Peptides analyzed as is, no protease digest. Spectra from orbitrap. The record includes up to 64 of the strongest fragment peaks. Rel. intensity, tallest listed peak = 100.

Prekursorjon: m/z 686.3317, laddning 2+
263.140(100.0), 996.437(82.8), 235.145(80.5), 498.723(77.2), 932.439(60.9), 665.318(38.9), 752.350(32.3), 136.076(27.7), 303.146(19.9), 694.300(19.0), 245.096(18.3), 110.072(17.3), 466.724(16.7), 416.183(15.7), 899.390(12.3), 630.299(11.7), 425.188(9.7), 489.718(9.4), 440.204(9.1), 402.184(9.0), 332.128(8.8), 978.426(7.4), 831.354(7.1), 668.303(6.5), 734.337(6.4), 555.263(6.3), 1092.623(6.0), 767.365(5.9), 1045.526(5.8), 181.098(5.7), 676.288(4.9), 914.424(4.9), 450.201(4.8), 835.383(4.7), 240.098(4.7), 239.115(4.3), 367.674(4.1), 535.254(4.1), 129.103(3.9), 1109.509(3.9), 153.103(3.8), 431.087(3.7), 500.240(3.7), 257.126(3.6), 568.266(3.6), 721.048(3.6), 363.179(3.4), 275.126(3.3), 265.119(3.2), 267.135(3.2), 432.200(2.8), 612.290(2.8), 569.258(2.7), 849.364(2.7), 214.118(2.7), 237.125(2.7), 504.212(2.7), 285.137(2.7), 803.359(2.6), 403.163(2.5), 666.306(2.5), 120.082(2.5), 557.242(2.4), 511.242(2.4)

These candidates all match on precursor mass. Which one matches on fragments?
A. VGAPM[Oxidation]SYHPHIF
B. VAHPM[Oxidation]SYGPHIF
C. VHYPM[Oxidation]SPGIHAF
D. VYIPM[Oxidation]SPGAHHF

D: VYIPM[Oxidation]SPGAHHF. Number of matched b and y ions: 0 for A, 0 for B, 2 for C and 14 for D.

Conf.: 0.99
Matched peaks: y2 = 303.146; y3 = 440.204; y4 = 511.242; y5 = 568.266; y6 = 665.318; y7 = 752.350; y8 = 899.390; y8++ = 450.201; y9 = 996.437; y9++ = 498.723; y10 = 1109.509; y10++ = 555.263; b2 = 263.140; b10++ = 535.254; y2-H2O = 285.137; y7-H2O = 734.337; y7-H2O++ = 367.674; y8-CH4SO = 835.383; y9-CH4SO = 932.439; y9-H2O = 978.426; y9-CH4SO++ = 466.724; y9-H2O++ = 489.718; y10-CH4SO = 1045.526; a2 = 235.145; int PM[Oxidation] = 245.096; int HH = 275.126; int PM[Oxidation]S = 332.128; int PGAH = 363.179; int PGAHH = 500.240; int PM[Oxidation]SPGA = 557.242; imm. H = 110.072; imm. F = 120.082; imm. Y = 136.076